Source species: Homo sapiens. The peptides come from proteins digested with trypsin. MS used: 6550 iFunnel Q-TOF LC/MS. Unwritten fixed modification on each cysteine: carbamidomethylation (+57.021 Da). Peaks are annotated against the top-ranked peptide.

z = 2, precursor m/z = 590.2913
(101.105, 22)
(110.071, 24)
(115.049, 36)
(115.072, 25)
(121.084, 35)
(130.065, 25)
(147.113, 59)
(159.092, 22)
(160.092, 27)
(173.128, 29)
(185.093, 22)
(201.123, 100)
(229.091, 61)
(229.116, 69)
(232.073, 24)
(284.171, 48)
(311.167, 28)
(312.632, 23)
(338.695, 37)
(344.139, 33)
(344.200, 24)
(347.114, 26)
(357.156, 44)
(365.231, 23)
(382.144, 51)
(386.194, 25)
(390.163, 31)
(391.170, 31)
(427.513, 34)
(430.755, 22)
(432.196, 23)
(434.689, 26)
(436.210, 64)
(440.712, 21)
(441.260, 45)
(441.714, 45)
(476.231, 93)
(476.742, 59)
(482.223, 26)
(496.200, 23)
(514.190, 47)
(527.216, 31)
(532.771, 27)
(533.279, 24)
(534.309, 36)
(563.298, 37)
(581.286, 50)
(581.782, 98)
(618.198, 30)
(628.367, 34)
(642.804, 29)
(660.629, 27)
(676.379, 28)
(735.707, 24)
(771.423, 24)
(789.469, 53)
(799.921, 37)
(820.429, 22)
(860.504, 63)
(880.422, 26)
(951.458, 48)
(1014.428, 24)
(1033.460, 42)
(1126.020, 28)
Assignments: 147.11 [y1 +K], 284.17 [y2 +H], 534.31 [y4 +IH], 880.42 [y6 +CW], 440.71 [y6^2+], 951.46 [y7 +A], 476.23 [y7^2+], 532.77 [y8^2+ +I], 229.12 [b2 +DI], 1033.46 [b8], 432.20 [y6-NH3^2+], 201.12 [a2], 581.29 [parent-H2O^2+], 581.78 [parent-NH3^2+], 110.07 [imm. H], 159.09 [imm. W]
ID: DIACWIHHK
Est. probability: 0.98
Modified residues: only the fixed ones; Formula: C53H78N16O13S; Precursor error: +2.2 ppm; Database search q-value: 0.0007; Species: Homo sapiens; Neutral mass: 1178.568 Da; Residues the ladder does not order: C4-W5, I6-H7